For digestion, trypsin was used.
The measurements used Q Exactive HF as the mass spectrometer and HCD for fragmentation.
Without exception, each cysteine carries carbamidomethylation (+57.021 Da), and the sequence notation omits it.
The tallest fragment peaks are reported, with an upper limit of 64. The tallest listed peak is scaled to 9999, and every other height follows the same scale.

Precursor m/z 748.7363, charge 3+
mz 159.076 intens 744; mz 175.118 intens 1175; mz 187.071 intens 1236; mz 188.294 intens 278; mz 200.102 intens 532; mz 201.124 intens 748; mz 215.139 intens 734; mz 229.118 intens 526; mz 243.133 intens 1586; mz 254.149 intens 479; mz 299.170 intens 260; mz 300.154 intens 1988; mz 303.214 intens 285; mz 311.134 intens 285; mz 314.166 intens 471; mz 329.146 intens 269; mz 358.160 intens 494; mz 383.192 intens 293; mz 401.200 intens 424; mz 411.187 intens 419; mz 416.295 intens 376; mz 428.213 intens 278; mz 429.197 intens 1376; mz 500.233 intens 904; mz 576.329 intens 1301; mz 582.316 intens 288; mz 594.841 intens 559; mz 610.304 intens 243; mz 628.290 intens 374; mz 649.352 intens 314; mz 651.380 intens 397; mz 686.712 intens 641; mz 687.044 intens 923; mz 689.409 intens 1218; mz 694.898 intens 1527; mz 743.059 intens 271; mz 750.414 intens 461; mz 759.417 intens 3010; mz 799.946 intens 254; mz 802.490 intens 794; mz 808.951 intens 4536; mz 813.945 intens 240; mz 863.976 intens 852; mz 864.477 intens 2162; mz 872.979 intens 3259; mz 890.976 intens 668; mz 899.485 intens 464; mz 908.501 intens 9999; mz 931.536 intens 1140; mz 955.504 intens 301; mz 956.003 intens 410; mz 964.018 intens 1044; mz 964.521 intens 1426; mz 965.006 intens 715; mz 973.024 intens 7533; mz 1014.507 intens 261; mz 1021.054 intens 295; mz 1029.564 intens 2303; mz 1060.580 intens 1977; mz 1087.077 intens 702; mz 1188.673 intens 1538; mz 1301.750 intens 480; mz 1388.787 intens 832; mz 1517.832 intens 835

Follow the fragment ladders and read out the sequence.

For the precursor at m/z 748.7363 in charge state 3+, the neutral mass is 2243.187 Da.

y ladder, starting at 19.018 for water plus a proton, read from the C-terminus:
y1 175.118: +156.100 = R
y2 303.214: +128.096 = K
y3 416.295: +113.081 = L/I
y4 576.329: +160.034 = C(+57.02)
y5 689.409: +113.080 = L/I
y6 802.490: +113.081 = L/I
y7 931.536: +129.046 = E
y8 1060.580: +129.044 = E
y9 1188.673: +128.093 = K
y10 1301.750: +113.077 = L/I
y11 1388.787: +87.037 = S
y12 1517.832: +129.045 = E
Whole peptide (MH+) minus the last y ion: 726.36 = a gap, not read here

Here is the b series, read from the N-terminus and starting from a proton (1.007):
b? 187.071: +186.064 = a gap that fits W, or A + D, or E + G (order open)
b? 300.154: +113.083 = L/I
b? 429.197: +129.043 = E
b? 500.233: +71.036 = A
b? 628.290: +128.057 = Q

Between the cleavages of b 628.290 and y 1517.832, by the precursor mass: 99.08 = V

The steps fix <186.064>LEAQVESLKEELLCLKR, where a mass stands for residues that they leave open. Mass does not tell L from I, so L stands for either.

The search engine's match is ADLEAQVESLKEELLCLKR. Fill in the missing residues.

AD accounts for the 186.064 gap (calc. 186.064).
Whole peptide: calculated 2243.183 Da, measured 2243.187.

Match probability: 0.99
Marked peaks: 159.076 a2, 175.118 y1, 187.071 b2, 200.102 int. AQ, 201.124 int. SL, 215.139 int. LE-CO, 229.118 int. DL, 243.133 int. LE, 299.170 int. AQV, 300.154 b3, 303.214 y2, 311.134 int. EAQ-H2O, 329.146 int. EAQ, 358.160 int. DLE, 401.200 a4, 411.187 b4-H2O, 416.295 y3, 428.213 int. EAQV, 429.197 b4, 500.233 b5, 576.329 y4, 594.841 y9++, 628.290 b6, 651.380 y10++, 686.712 y17+++, 687.044 y17+++ iso1, 689.409 y5, 694.898 y11++, 743.059 precursor-NH3+++, 750.414 y12-H2O++, 759.417 y12++, 799.946 y13-H2O++, 802.490 y6, 808.951 y13++, 863.976 y14-H2O++, 864.477 y14-NH3++, 872.979 y14++, 908.501 y15++, 931.536 y7, 964.018 y16-H2O++, 964.521 y16-H2O++ iso1, 973.024 y16++, 1021.054 y17-NH3++, 1029.564 y17++, 1060.580 y8, 1087.077 y18++, 1188.673 y9, 1301.750 y10, 1388.787 y11, 1517.832 y12